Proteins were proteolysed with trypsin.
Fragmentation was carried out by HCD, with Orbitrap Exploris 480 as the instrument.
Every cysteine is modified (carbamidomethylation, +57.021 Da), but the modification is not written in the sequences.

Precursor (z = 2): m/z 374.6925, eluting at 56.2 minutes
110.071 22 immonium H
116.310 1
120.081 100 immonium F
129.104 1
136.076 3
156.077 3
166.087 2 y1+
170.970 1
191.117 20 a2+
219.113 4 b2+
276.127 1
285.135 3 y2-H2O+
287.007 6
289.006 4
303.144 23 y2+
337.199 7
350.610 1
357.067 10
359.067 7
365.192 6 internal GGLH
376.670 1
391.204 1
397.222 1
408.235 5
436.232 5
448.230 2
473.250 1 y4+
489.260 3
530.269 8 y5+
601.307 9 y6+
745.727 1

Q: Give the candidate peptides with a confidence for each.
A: {"FAGGLHF": 0.98}

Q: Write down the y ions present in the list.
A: y1, y2, y4, y5 and y6.

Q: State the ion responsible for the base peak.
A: The ion immonium F accounts for m/z 120.081: the immonium ion of phenylalanine.